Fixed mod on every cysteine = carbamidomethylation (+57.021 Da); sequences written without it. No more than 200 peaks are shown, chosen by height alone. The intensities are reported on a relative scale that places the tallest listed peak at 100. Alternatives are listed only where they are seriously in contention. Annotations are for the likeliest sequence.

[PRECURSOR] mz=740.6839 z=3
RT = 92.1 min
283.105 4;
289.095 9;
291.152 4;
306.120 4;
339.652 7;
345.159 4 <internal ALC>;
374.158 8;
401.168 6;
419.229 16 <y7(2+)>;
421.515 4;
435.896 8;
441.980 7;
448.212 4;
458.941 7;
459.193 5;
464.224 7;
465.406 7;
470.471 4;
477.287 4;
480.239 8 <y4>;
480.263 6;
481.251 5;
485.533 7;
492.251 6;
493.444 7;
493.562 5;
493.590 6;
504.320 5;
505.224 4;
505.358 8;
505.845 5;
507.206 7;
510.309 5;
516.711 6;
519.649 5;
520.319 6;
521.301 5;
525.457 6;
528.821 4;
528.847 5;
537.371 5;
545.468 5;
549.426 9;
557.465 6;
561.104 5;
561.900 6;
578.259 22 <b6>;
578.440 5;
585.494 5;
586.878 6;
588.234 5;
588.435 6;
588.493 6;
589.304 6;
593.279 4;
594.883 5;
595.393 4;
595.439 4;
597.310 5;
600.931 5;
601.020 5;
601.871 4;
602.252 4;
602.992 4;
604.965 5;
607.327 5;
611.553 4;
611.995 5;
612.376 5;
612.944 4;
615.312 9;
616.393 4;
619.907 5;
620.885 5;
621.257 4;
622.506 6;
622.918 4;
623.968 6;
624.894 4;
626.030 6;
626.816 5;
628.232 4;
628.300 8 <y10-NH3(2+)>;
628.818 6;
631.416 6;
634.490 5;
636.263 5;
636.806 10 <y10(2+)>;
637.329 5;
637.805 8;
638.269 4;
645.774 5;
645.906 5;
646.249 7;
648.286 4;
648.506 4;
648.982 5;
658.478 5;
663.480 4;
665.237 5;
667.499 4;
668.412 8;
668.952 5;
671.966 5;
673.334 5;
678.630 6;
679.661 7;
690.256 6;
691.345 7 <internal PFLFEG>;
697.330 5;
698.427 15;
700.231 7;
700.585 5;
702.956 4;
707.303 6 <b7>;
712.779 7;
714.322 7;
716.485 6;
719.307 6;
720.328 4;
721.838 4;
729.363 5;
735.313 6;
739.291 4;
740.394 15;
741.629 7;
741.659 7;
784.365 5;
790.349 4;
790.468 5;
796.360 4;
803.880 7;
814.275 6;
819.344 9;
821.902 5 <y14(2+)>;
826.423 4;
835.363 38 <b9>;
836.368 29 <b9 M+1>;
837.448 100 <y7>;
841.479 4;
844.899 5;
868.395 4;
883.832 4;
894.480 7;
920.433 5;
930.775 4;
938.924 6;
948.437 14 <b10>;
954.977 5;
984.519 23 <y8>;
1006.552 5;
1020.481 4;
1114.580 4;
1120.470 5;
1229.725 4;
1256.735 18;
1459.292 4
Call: TSFGNAEGALCQFPFLFEGK, probability 0.90
Modified residues: only the fixed ones | Chemical formula: C102H146N24O30S | Bonds covered: 7 of 19 | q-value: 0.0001 | Neutral mass: 2219.030 Da | Residues the ladder does not order: T1-A6, G8-A9, C11-Q12, P14-L16, F17-K20

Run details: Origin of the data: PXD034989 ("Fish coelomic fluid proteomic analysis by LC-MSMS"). Digestion protease: trypsin. Instrument of acquisition: timsTOF Pro.